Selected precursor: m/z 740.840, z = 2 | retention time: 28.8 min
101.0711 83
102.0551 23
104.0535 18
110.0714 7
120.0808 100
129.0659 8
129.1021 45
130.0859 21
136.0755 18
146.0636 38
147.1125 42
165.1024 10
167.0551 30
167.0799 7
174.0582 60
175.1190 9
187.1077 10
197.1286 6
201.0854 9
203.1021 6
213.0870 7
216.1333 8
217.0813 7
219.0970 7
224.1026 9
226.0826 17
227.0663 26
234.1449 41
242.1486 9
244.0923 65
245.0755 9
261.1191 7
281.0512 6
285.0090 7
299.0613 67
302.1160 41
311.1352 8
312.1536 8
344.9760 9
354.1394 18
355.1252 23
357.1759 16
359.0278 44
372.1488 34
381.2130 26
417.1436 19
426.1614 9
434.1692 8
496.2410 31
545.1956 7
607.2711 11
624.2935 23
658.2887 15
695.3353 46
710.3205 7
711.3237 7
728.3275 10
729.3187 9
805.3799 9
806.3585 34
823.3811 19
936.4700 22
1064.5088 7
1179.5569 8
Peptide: [Acetyl]-MQDQLQAQDFSK (0.99)
Elemental formula: C62H97N17O23S
Matched intensity: 65%
Cleavages seen: 11 of 11
Species: Homo sapiens
Residues the ladder does not order: none
Interpreted peaks:
147.1125 → y(1)
234.1449 → y(2)
381.2130 → y(3)
496.2410 → y(4)
624.2935 → y(5)
695.3353 → y(6)
823.3811 → y(7)
936.4700 → y(8)
1179.5569 → y(10)
174.0582 → b(1)
302.1160 → b(2)
417.1436 → b(3)
545.1956 → b(4)
658.2887 → b(5)
129.1021 → y(1)-18
130.0859 → y(1)-17
216.1333 → y(2)-18
607.2711 → y(5)-17
805.3799 → y(7)-18
806.3585 → y(7)-17
146.0636 → a(1)
242.1486 → internal QL
244.0923 → internal QD
357.1759 → internal DQL
372.1488 → internal QDQ
101.0711 → Imm-Q
104.0535 → Imm-M
120.0808 → Imm-F

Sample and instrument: Source species: Homo sapiens. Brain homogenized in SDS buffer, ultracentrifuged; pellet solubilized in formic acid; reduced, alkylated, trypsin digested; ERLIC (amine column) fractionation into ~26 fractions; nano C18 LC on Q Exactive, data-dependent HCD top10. Sample conditions: run type: fraction series; material: post-mortem brain tissue; clinical group: dementia; fraction: ERLIC fraction 15. enzyme=trypsin. Fragmentation was carried out by HCD.